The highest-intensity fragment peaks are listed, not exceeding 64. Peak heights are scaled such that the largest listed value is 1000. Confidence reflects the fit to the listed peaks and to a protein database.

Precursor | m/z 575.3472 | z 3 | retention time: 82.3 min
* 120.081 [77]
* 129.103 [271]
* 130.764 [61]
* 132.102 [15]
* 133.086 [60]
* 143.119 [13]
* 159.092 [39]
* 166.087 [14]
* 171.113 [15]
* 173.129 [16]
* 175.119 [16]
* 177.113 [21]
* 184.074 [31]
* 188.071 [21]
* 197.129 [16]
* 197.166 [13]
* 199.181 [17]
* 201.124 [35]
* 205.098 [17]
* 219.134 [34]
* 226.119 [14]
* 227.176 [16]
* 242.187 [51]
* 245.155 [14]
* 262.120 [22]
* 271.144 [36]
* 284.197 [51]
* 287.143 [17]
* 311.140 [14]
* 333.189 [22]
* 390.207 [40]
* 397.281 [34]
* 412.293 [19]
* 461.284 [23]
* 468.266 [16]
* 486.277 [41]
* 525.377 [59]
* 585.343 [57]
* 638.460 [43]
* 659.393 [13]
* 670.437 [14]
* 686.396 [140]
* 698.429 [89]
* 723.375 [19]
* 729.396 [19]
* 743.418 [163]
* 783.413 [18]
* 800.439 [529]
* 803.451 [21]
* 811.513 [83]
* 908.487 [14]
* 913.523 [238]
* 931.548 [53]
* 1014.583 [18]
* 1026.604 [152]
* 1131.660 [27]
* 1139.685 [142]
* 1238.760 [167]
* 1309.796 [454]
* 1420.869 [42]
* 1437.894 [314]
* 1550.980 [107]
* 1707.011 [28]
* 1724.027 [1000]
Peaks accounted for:
mz,ion
175.119,y1
333.189,y3
461.284,y4
686.396,y6
743.418,y7
800.439,y8
913.523,y9
1026.604,y10
1139.685,y11
1238.760,y12
1309.796,y13
1437.894,y14
1550.980,y15
287.143,b2
486.277,b4
585.343,b5
698.429,b6
811.513,b7
783.413,y8-NH3
1420.869,y14-NH3
468.266,b4-H2O
670.437,a6
1724.027,p
143.119,internal-AV-CO
171.113,internal-AV
199.181,internal-IL-CO
226.119,internal-PQ
227.176,internal-IL
242.187,internal-LK
284.197,internal-AVI
397.281,internal-AVIL
412.293,internal-LKAV
Call: [+42.0106]-MLKAVILIGGPQKGTR
Probability correct: 99%
Theoretical neutral mass: 1723.0178 Da | Backbone bonds with an ion: 13 of 15 | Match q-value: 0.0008 | Protein: Mannose-1-phosphate guanylyltransferase regulatory subunit alpha (GMPPA, Q96IJ6)

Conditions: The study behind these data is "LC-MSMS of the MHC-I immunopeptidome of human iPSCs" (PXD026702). The sample was taken from Homo sapiens. Digestion enzyme: none used. The mass spectrometer was Q Exactive HF.